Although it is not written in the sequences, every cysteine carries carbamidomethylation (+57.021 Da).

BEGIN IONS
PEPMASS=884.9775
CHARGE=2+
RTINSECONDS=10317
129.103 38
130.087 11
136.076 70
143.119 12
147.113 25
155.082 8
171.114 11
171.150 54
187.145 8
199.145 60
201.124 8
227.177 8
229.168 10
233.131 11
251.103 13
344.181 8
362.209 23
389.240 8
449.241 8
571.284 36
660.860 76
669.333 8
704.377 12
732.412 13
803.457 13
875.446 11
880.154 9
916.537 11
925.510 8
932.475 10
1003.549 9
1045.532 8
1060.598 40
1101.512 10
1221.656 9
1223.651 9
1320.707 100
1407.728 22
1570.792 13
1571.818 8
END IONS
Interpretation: VVYSPYGSLATEILQ[+0.9840]K
Assignment confidence: firm
Chemical formula: C82H129N17O26
Calculated mass: 1767.9295 Da
Mass error: +6.2 ppm
Ion assignments:
y12+	1320.707
y12++	660.860
Y immonium	136.076
b2+	199.145
a2+	171.150
y10+	1060.598
y1-H2O+	129.103
y1+	147.113
b3+	362.209
y13+	1407.728
y6+	732.412
int YS	251.103
y14+	1570.792
y7+	803.457
y13++	704.377
y1-NH3+	130.087
y8+	916.537
y11+	1223.651
int TEI	344.181
b4+	449.241
int SL	201.124
int IL	227.177
y3+	389.240

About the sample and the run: The sample comes from Mus musculus. Sample details: material: primary hepatocytes; genotype: liver-specific Cluh knockout. Peptides were generated by digestion with trypsin. Fragmentation by HCD; spectra measured on Q Exactive.